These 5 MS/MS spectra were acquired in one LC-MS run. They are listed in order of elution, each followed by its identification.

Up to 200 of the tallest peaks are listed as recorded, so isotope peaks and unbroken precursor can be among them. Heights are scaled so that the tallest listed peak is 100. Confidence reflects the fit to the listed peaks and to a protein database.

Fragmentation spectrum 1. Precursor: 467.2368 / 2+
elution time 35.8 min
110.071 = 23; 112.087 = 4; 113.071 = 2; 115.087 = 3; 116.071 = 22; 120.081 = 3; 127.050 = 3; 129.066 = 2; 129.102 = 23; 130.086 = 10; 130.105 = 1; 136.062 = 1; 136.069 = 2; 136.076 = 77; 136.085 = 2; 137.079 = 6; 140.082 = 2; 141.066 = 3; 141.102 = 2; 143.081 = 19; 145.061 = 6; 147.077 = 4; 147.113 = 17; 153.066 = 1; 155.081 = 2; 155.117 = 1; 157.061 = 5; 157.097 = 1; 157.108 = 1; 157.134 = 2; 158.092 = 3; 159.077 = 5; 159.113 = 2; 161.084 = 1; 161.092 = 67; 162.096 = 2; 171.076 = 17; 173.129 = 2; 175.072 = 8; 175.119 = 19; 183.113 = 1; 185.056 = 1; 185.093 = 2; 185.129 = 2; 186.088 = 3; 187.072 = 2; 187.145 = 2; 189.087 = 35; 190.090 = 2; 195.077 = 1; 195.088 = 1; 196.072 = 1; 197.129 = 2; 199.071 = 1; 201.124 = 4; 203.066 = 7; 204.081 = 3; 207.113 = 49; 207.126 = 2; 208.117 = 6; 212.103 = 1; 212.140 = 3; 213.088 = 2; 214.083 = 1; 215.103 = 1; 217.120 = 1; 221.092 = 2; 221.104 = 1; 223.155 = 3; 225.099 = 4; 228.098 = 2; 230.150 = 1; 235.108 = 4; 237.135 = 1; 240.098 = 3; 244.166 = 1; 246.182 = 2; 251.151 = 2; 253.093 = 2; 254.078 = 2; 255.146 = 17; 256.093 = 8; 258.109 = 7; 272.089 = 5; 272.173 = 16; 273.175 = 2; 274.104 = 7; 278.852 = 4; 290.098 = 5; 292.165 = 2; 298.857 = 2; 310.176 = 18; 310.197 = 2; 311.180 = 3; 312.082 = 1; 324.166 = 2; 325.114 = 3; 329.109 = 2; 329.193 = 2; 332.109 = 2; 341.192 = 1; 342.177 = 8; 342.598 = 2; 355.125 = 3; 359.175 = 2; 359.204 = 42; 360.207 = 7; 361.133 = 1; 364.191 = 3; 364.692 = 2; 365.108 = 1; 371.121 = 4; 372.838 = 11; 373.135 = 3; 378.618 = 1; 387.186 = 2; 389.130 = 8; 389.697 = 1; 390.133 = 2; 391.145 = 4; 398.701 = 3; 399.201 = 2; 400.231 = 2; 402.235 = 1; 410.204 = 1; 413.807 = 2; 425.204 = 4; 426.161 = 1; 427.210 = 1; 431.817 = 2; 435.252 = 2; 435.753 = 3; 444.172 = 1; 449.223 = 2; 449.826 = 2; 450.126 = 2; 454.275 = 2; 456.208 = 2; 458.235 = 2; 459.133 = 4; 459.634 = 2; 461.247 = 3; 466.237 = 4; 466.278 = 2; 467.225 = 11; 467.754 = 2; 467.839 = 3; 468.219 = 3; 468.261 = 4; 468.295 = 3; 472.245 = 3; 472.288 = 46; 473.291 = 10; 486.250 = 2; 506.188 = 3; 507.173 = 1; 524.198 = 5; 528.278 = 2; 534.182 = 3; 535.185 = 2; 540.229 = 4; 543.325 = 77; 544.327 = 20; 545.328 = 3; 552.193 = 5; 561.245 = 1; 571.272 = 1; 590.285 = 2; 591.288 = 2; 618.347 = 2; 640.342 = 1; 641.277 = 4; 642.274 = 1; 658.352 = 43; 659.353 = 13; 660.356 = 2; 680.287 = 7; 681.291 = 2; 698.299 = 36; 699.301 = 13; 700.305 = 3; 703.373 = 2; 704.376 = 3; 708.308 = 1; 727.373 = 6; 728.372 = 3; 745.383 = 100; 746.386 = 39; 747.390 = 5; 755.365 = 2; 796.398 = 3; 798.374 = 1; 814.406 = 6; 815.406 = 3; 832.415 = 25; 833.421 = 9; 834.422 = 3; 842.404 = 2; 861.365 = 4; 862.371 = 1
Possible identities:
1. TSSDALSPR | 0.99
Monoisotopic mass: 932.4563 Da
Peak identities:
mz,ion
112.09,imm. R-NH3
147.08,internal-SS-CO
157.06,internal-SS-H2O
157.10,internal-SP-CO
157.11,y1-H2O
157.13,internal-AL-CO
158.09,y1-NH3
159.08,internal-DA-CO
161.09,a2
162.10,a2 iso1
171.08,b2-H2O
173.13,internal-LS-CO
175.07,internal-SS
175.12,y1
183.11,internal-LS-H2O
185.06,internal-SD-H2O
185.09,internal-SP
185.13,internal-AL
187.07,internal-DA
189.09,b2
190.09,b2 iso1
201.12,internal-LS
203.07,internal-SD
255.15,y2-NH3
256.09,internal-SDA-H2O
258.11,b3-H2O
272.09,internal-SSD-H2O
272.17,y2
273.18,y2 iso1
274.10,internal-SDA
290.10,internal-SSD
341.19,y3-H2O
342.18,y3-NH3
359.20,y3
360.21,y3 iso1
361.13,internal-SSDA
364.19,y7-H2O^2
364.69,y7-H2O^2 iso1
373.14,b4-H2O
387.19,internal-SDAL
391.15,b4
444.17,b5-H2O
454.28,y4-H2O
458.24,prec-H2O^2
472.29,y4
473.29,y4 iso1
543.33,y5
544.33,y5 iso1
545.33,y5 iso2
640.34,y6-H2O
658.35,y6
659.35,y6 iso1
660.36,y6 iso2
727.37,y7-H2O
728.37,y7-H2O iso1
745.38,y7
746.39,y7 iso1
747.39,y7 iso2
814.41,y8-H2O
815.41,y8-H2O iso1
832.42,y8
833.42,y8 iso1
834.42,y8 iso2
Probable second peptide in the scan: AYGTDDYK [z=2] - y1 147.11, b2 235.11, y2 310.18, y3 425.20, y4 540.23, y5 641.28, y6 698.30, y7 861.37

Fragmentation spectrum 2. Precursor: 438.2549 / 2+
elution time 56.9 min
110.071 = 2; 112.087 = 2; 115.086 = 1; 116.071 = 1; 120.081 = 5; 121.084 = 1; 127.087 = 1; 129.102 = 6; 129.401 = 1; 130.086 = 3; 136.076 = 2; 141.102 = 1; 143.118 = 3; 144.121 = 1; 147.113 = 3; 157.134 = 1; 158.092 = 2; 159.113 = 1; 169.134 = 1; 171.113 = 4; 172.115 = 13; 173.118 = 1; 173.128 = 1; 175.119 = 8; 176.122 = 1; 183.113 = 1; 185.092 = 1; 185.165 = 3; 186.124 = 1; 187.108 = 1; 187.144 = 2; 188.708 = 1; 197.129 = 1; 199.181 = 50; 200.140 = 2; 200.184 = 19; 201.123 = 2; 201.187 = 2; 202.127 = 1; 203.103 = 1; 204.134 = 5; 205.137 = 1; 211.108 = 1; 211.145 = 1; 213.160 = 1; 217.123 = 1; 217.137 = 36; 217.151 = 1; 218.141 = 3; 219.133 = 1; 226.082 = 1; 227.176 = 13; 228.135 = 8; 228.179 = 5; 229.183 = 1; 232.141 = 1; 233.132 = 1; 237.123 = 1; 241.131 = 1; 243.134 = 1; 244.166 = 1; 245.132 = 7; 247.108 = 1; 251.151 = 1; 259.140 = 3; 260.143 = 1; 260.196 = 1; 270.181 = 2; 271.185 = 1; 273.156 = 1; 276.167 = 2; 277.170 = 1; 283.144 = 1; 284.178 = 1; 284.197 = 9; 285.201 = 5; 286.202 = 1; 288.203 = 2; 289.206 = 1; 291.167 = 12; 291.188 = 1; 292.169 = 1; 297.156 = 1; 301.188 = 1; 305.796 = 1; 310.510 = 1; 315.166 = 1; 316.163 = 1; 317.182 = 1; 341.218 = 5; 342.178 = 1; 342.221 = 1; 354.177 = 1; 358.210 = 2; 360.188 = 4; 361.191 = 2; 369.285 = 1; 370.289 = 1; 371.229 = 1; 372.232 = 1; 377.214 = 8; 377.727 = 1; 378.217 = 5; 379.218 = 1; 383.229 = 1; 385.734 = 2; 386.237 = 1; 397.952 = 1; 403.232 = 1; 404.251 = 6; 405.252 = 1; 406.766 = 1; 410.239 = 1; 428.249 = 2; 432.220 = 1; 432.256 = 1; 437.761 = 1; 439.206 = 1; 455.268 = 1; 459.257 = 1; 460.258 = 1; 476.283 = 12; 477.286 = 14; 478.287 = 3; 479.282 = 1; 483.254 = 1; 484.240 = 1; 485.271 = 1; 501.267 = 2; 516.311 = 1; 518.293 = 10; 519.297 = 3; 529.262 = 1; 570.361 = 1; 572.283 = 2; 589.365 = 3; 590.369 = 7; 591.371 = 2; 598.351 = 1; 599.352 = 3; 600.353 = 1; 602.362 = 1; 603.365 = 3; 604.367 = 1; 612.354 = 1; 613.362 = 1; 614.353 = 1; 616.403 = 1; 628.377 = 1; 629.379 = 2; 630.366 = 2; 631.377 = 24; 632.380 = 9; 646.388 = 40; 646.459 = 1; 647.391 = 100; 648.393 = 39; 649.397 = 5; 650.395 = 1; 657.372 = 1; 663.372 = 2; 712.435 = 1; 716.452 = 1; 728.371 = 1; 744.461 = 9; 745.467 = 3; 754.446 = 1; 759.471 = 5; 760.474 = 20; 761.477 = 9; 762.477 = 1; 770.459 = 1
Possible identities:
1. MLLNLSGK | 0.99
Monoisotopic mass: 874.4946 Da
Peak identities:
mz,ion
129.10,y1-H2O
130.09,y1-NH3
147.11,y1
186.12,y2-H2O
187.11,y2-NH3
204.13,y2
205.14,y2 iso1
217.14,a2
218.14,a2 iso1
245.13,b2
273.16,y3-H2O
291.17,y3
292.17,y3 iso1
297.16,internal-NLS-H2O
315.17,internal-NLS
341.22,internal-LLN
342.22,internal-LLN iso1
386.24,y4-H2O
404.25,y4
405.25,y4 iso1
428.25,internal-LNLS
501.27,y5-NH3
518.29,y5
519.30,y5 iso1
614.35,y6-NH3
631.38,y6
632.38,y6 iso1
744.46,y7
745.47,y7 iso1
Probable second peptide in the scan: LLGLVTTR [z=2] - y1 175.12, b2 227.18, y2 276.17, b3 284.20, y3 377.21, y4 476.28, y5 589.37, y6 646.39, y7 759.47

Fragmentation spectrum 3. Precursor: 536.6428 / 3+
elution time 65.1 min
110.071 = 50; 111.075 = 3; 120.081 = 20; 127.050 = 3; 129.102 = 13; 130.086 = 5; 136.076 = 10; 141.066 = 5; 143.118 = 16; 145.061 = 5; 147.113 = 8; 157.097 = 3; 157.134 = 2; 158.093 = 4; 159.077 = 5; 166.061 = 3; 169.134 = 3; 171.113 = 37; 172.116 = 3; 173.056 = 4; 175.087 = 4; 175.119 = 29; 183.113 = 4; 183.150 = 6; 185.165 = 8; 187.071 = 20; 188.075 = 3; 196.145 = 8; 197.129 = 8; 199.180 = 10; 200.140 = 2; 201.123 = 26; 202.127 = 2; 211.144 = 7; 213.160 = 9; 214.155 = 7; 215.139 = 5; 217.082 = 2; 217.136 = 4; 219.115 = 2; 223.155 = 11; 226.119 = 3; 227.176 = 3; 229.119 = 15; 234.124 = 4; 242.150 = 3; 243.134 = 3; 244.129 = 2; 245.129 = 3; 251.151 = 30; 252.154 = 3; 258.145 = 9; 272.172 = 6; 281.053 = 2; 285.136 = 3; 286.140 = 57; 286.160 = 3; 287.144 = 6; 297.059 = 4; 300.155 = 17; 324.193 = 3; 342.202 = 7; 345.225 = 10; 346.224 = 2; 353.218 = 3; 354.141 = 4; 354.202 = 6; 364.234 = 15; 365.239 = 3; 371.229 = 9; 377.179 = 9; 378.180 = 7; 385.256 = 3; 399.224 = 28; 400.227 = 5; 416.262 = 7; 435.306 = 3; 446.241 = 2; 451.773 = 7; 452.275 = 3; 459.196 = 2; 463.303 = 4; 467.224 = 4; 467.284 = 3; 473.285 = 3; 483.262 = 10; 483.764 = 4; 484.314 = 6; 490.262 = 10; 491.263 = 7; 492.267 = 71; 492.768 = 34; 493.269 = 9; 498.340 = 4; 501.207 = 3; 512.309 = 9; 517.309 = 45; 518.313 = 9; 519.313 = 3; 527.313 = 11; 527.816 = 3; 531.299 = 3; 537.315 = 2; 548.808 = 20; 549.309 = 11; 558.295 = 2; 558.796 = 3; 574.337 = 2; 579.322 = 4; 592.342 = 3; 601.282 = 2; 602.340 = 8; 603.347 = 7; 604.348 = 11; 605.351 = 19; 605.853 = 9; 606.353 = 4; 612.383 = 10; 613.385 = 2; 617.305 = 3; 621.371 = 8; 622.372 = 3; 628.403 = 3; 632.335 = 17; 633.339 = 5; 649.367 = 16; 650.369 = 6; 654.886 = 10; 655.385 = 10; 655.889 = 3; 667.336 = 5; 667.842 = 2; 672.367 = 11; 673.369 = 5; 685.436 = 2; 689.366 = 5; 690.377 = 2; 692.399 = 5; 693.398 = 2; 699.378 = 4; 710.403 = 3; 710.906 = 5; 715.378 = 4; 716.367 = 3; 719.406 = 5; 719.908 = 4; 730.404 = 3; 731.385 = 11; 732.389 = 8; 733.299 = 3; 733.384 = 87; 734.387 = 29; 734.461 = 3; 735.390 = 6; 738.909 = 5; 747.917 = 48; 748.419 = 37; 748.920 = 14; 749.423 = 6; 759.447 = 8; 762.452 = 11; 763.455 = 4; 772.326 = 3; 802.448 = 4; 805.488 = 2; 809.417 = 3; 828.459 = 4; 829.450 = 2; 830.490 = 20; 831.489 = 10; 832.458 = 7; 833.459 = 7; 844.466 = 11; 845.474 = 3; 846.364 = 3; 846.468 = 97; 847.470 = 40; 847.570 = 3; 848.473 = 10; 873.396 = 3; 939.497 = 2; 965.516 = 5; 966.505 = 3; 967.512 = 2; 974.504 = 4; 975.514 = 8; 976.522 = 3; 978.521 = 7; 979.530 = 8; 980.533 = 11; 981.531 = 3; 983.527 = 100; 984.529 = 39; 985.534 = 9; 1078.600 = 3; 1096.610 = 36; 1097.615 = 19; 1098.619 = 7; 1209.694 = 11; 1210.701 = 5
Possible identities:
1. IGEVLLHLTDTAGIR | 0.99
Monoisotopic mass: 1606.9043 Da
Peak identities:
mz,ion
110.07,imm. H
111.08,imm. H iso1
143.12,a2
158.09,y1-NH3
159.08,internal-GE-CO
171.11,b2
172.12,b2 iso1
175.12,y1
185.17,internal-VL-CO
187.07,internal-GE
188.08,internal-GE iso1
197.13,internal-LT-H2O
199.18,internal-LL-CO
201.12,internal-EV-CO
202.13,internal-EV-CO iso1
213.16,internal-VL
215.14,internal-LT
217.08,internal-TD
223.16,internal-LH-CO
227.18,internal-LL
229.12,internal-EV
242.15,internal-AGI
251.15,internal-LH
252.15,internal-LH iso1
286.14,internal-GEV
287.14,internal-GEV iso1
300.16,b3
324.19,internal-EVL-H2O
342.20,internal-EVL
345.23,y3
364.23,internal-LLH
365.24,internal-LLH iso1
371.23,a4
399.22,b4
400.23,b4 iso1
416.26,y4
463.30,internal-VLLH
467.22,internal-HLTD
483.26,y9-H2O^2
483.76,y9-H2O^2 iso1
484.31,a5
492.27,y9^2
492.77,y9^2 iso1
493.27,y9^2 iso2
512.31,b5
517.31,y5
518.31,y5 iso1
519.31,y5 iso2
548.81,y10^2
549.31,y10^2 iso1
605.35,y11^2
605.85,y11^2 iso1
606.35,y11^2 iso2
632.34,y6
633.34,y6 iso1
654.89,y12^2
655.39,y12^2 iso1
655.89,y12^2 iso2
710.40,y13-H2O^2
710.91,y13-H2O^2 iso1
715.38,y7-H2O
719.41,y13^2
719.91,y13^2 iso1
733.38,y7
734.39,y7 iso1
734.46,a7
735.39,y7 iso2
738.91,y14-H2O^2
747.92,y14^2
748.42,y14^2 iso1
748.92,y14^2 iso2
749.42,y14^2 iso3
762.45,b7
763.46,b7 iso1
828.46,y8-H2O
846.47,y8
847.47,y8 iso1
848.47,y8 iso2
965.52,y9-H2O
966.51,y9-NH3
967.51,y9-NH3 iso1
983.53,y9
984.53,y9 iso1
985.53,y9 iso2
1078.60,y10-H2O
1096.61,y10
1097.62,y10 iso1
1098.62,y10 iso2
1209.69,y11
1210.70,y11 iso1

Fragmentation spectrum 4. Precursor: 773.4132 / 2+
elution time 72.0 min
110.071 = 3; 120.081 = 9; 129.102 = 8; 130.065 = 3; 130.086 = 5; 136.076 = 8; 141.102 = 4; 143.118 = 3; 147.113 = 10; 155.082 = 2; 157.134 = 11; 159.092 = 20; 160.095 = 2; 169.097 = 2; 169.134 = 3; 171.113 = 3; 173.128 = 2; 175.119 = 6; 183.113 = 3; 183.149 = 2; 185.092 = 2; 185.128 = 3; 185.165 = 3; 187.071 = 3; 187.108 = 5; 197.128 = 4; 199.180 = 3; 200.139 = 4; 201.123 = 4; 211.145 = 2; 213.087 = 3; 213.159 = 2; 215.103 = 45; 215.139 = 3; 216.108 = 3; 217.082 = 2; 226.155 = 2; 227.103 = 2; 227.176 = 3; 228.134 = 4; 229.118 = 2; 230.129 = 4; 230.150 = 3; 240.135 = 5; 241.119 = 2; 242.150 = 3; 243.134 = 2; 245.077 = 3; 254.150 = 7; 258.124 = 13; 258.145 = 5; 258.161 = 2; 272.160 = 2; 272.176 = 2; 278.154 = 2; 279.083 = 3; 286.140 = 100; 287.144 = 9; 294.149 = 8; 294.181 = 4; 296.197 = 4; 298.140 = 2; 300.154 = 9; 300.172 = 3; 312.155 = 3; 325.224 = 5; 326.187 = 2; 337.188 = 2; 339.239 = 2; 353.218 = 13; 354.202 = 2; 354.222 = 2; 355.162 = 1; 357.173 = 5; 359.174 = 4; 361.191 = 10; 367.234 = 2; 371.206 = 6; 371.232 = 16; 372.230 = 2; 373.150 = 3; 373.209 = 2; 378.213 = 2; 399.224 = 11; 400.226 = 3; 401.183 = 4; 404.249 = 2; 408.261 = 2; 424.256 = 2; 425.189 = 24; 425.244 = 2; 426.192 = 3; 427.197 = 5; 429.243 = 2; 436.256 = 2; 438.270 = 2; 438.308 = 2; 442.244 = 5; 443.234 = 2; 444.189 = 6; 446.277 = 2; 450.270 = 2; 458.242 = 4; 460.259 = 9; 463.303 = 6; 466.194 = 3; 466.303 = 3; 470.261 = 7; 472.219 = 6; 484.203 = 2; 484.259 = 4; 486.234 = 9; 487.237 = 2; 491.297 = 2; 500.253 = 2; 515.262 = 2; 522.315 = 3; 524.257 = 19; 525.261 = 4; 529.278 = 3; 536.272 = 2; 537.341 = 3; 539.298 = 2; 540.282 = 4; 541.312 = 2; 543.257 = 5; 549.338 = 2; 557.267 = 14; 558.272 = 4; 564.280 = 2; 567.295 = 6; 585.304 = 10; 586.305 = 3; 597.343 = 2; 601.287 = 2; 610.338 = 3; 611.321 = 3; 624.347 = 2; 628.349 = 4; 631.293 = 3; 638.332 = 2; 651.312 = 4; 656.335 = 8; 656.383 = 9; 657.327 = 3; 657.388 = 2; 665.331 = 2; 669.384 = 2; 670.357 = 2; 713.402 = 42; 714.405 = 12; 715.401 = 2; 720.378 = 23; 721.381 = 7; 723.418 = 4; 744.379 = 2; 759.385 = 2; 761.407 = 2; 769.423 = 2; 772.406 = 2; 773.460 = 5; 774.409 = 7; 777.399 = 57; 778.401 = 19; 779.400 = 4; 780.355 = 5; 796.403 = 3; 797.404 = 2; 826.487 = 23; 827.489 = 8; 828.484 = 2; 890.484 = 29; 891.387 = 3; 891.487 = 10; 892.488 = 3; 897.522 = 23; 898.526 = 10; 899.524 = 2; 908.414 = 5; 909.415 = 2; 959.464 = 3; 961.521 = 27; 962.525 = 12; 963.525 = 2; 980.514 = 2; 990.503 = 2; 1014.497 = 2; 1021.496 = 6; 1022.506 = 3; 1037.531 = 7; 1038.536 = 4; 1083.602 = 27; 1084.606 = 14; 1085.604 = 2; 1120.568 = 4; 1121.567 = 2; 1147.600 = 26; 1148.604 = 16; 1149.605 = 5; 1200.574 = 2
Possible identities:
1. VDAIWAIGPVVMM[Oxidation]K | 0.95
Monoisotopic mass: 1544.8095 Da
Peak identities:
mz,ion
129.10,y1-H2O
130.09,y1-NH3
143.12,internal-IG-CO
147.11,y1
155.08,internal-GP
157.13,internal-AI-CO
159.09,imm. W
160.10,imm. W iso1
169.13,internal-PV-CO
171.11,internal-IG
185.13,internal-AI
187.07,internal-DA
187.11,a2
197.13,internal-PV
215.10,b2
216.11,b2 iso1
230.13,internal-WA-CO
230.15,y2-CH4SO
242.15,internal-AIG
254.15,internal-GPV
258.12,internal-WA
258.15,a3
272.18,internal-IW-CO
279.08,internal-MM[Oxidation]
286.14,b3
287.14,b3 iso1
294.15,y2
296.20,internal-PVV
300.15,internal-DAI
300.17,internal-IW
353.22,internal-GPVV
354.22,internal-GPVV iso1
361.19,y3-CH4SO
367.23,internal-IGPV
371.21,internal-AIW
371.23,a4
399.22,b4
400.23,b4 iso1
425.19,y3
426.19,y3 iso1
442.24,internal-AIWA
460.26,y4-CH4SO
486.23,internal-DAIW
487.24,internal-DAIW iso1
524.26,y4
525.26,y4 iso1
567.30,b5-H2O
585.30,b5
586.31,b5 iso1
628.35,a6
638.33,b6-H2O
656.34,b6
656.38,y6-CH4SO
657.39,y6-CH4SO iso1
713.40,y7-CH4SO
714.41,y7-CH4SO iso1
715.40,y7-CH4SO iso2
720.38,y6
721.38,y6 iso1
769.42,b7
777.40,y7
778.40,y7 iso1
779.40,y7 iso2
826.49,y8-CH4SO
827.49,y8-CH4SO iso1
890.48,y8
891.49,y8 iso1
892.49,y8 iso2
897.52,y9-CH4SO
898.53,y9-CH4SO iso1
899.52,y9-CH4SO iso2
961.52,y9
962.53,y9 iso1
963.53,y9 iso2
1083.60,y10-CH4SO
1084.61,y10-CH4SO iso1
1085.60,y10-CH4SO iso2
1147.60,y10
1148.60,y10 iso1
1149.61,y10 iso2

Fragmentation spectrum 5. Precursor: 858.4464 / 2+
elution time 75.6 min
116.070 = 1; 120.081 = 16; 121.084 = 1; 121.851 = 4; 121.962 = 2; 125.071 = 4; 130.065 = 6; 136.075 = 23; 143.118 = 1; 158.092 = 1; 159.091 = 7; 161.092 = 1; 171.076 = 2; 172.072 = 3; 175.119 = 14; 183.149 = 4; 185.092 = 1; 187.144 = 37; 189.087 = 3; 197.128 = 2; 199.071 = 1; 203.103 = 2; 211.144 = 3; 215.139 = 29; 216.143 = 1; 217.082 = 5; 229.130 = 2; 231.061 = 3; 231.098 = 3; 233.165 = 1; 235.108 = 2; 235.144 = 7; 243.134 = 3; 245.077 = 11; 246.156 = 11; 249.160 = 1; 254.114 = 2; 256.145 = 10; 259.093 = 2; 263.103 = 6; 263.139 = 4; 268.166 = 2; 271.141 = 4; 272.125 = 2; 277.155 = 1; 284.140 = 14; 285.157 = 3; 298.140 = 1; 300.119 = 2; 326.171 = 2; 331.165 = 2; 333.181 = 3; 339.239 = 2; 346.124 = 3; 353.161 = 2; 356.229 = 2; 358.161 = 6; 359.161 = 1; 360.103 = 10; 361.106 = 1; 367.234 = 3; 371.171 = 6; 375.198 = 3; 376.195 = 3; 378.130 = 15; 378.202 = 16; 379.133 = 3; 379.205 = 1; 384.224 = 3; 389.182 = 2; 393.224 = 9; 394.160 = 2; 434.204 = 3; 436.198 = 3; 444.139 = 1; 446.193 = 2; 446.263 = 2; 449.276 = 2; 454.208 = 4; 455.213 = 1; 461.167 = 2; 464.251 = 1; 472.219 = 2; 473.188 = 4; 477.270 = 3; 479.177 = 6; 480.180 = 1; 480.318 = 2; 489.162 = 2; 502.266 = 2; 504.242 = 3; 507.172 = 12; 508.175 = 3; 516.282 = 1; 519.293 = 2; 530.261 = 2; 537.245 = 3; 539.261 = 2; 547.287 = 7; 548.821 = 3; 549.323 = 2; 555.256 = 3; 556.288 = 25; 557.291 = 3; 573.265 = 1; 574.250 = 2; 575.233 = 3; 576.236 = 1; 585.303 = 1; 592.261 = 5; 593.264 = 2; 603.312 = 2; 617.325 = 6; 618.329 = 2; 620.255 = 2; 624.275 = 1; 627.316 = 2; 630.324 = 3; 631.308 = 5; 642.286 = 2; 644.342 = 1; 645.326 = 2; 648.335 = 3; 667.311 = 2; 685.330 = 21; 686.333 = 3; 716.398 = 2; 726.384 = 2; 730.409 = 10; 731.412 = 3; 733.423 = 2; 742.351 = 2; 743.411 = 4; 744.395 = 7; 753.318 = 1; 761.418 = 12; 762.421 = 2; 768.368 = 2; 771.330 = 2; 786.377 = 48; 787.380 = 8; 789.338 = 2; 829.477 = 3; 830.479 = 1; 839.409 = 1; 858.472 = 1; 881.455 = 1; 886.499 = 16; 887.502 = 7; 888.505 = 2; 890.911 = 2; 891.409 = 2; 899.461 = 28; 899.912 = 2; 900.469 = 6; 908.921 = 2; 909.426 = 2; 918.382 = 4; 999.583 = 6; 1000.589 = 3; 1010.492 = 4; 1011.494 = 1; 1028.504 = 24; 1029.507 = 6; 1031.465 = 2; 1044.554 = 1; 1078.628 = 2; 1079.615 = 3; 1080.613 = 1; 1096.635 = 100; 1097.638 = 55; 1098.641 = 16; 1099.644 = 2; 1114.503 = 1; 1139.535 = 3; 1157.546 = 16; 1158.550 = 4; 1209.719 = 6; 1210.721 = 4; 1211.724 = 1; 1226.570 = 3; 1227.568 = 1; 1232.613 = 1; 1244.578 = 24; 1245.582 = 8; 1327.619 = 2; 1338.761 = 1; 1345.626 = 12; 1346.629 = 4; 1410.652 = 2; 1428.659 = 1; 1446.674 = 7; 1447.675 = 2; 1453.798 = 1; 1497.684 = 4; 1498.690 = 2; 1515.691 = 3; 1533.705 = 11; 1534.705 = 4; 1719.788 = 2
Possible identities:
1. FDDELPLGVILEEAR | 0.99
Monoisotopic mass: 1714.8778 Da
Peak identities:
mz,ion
120.08,imm. F
121.08,imm. F iso1
158.09,y1-NH3
175.12,y1
229.13,y2-NH3
235.11,a2
246.16,y2
263.10,b2
268.17,internal-PLG
358.16,internal-DEL
359.16,internal-DEL iso1
360.10,internal-DDE
361.11,internal-DDE iso1
367.23,internal-PLGV
375.20,y3
378.13,b3
379.13,b3 iso1
455.21,internal-DELP
473.19,internal-DDEL
479.18,a4
480.18,a4 iso1
480.32,internal-PLGVI
489.16,b4-H2O
504.24,y4
507.17,b4
508.18,b4 iso1
548.82,y10^2
549.32,y10^2 iso1
592.26,a5
593.26,a5 iso1
617.33,y5
618.33,y5 iso1
620.26,b5
730.41,y6
731.41,y6 iso1
829.48,y7
830.48,y7 iso1
886.50,y8
887.50,y8 iso1
888.51,y8 iso2
999.58,y9
1000.59,y9 iso1
1078.63,y10-H2O
1079.62,y10-NH3
1080.61,y10-NH3 iso1
1096.64,y10
1097.64,y10 iso1
1098.64,y10 iso2
1099.64,y10 iso3
1209.72,y11
1210.72,y11 iso1
1211.72,y11 iso2
1338.76,y12
1453.80,y13

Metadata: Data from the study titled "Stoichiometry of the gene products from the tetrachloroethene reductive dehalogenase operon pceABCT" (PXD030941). The origin of the sample is Dehalobacter restrictus. The protease here was trypsin. Mass spectrometer: Orbitrap Exploris 480. Fragmentation method: HCD.